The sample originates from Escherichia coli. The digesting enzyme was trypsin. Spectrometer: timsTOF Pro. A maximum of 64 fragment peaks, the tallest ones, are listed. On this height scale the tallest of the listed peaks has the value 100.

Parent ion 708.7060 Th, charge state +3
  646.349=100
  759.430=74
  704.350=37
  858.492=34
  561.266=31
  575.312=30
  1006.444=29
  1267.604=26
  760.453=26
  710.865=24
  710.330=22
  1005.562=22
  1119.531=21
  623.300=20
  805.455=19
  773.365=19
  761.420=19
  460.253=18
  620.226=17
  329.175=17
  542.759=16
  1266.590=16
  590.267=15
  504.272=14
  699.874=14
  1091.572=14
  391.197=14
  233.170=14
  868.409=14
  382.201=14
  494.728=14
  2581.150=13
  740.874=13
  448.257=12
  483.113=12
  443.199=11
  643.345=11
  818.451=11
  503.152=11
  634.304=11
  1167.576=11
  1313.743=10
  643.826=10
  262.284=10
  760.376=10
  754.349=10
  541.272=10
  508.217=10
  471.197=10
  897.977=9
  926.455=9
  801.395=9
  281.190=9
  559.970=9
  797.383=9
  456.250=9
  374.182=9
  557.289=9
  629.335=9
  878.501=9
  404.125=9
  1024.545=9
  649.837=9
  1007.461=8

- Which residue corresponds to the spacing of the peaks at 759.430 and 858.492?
  A gap of 99.062 fits valine (V), residue mass 99.068.

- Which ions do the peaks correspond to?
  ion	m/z
y3 +ESR	391.20
y4 +L	504.27
y5 +A	575.31
y6 +A	646.35
y7 +L	759.43
y8 +V	858.49
y9 +F	1005.56
b4	443.20
b5 +F	590.27
b9	1006.44
b10 +L	1119.53
b11 +F	1266.59
y5-H2O	557.29
y6-NH3	629.34
b7-NH3	773.37
b9-H2O++	494.73

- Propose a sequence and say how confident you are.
  RGDNFISSELFVLAALESR
ID confidence: 0.99

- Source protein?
  Chaperone protein ClpB (clpB, P63285), residues 101 to 119.

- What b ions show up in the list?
  b4, b5, b9, b10 and b11.

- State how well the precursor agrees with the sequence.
  Calculated m/z 708.7076 implies an error of -2.3 ppm.